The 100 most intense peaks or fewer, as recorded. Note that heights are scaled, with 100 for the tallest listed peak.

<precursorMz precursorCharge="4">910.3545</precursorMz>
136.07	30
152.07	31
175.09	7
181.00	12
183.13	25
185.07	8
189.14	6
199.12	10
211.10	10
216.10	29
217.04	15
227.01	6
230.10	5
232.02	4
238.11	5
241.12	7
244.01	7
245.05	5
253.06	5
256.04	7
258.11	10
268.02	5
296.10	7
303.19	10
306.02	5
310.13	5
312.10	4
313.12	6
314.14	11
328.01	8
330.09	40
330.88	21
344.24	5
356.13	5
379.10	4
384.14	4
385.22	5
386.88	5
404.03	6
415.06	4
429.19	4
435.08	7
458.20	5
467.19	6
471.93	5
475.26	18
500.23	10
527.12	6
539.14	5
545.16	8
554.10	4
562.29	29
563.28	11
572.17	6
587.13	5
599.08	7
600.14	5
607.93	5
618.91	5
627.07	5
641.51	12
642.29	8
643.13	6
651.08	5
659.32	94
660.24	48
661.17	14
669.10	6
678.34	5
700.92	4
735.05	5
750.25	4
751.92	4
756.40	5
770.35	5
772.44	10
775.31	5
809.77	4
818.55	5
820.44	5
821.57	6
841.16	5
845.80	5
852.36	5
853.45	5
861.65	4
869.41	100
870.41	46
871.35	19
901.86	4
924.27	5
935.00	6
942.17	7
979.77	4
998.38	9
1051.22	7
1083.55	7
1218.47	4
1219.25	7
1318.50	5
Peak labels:
136.07: Imm-Y
152.07: b3++
175.09: y1
199.12: b2-NH3
216.10: b2
258.11: y2-H2O
303.19: b3
330.09: y7++ or y3-NH3
458.20: y5-NH3
475.26: y5
500.23: y10++
545.16: b5
562.29: y6
563.28: y6 iso1
659.32: y7
751.92: b13-H3PO4++
772.44: y8
775.31: b7
869.41: y9
870.41: y9 iso1
935.00: y17++
998.38: y10
1318.50: b11
Ranked matches:
1. SQSELDDQHDYDS(ph)VAS(ph)DEDTDQEPLPSAGATR (toss-up, 55%)
2. SQSELDDQHDYDS(ph)VASDEDT(ph)DQEPLPSAGATR (long shot, 25%)
3. SQSELDDQHDYDSVAS(ph)DEDT(ph)DQEPLPSAGATR (long shot, 10%)
The peaks do not settle the modification site.
Species: Mus musculus; Measured neutral mass: 3637.389 Da

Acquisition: The sample originates from Mus musculus. The sample: material: endothelial cells; extract: phosphopeptide enrichment, TiO2. The experiment used Orbitrap Fusion Lumos as its mass spectrometer. Fragment tolerance: 0.5 m/z.